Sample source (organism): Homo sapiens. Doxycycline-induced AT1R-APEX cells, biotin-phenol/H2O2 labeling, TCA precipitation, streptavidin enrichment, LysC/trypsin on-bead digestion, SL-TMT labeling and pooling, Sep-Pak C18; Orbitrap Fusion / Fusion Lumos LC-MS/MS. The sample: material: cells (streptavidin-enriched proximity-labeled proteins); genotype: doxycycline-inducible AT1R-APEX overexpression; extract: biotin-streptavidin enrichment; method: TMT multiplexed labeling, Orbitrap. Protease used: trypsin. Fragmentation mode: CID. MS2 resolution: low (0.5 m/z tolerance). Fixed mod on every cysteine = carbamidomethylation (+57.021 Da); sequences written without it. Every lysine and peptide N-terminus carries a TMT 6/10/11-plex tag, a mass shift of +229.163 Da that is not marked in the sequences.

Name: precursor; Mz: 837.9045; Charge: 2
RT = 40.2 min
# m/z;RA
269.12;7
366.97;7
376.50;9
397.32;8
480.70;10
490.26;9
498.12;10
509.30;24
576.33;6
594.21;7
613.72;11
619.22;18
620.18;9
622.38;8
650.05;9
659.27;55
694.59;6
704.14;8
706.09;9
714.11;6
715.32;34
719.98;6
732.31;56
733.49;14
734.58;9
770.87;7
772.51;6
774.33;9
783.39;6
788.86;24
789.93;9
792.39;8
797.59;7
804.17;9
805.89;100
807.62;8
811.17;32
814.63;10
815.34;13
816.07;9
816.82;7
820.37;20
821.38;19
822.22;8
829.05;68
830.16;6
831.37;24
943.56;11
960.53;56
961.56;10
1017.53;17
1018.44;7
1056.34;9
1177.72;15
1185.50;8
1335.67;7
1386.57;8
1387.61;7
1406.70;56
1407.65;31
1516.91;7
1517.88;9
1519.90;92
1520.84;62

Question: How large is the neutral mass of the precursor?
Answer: A neutral mass of 1673.794 Da follows from (m/z − 1.00728) × 2.

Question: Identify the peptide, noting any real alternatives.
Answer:
1. MEEIVEGCTGALH (0.99)

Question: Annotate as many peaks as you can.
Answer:
y2: 269.12
y4: 397.32
y5: 498.12
y7: 715.32
y9: 943.56
y10: 1056.34
y11: 1185.50
b2: 490.26
b3: 619.22
b4: 732.31
b5: 831.37
b6: 960.53
b7: 1017.53
b8: 1177.72
b10: 1335.67
b11: 1406.70
b12: 1519.90
p-H2O^2: 829.05
b3 M+1: 620.18
b4 M+1: 733.49
b6 M+1: 961.56
b7 M+1: 1018.44
b11 M+1: 1407.65
b12 M+1: 1520.84

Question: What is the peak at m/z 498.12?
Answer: The ion y5 gives the peak at m/z 498.12; it corresponds to the last 5 residues (TGALH), charge 1+.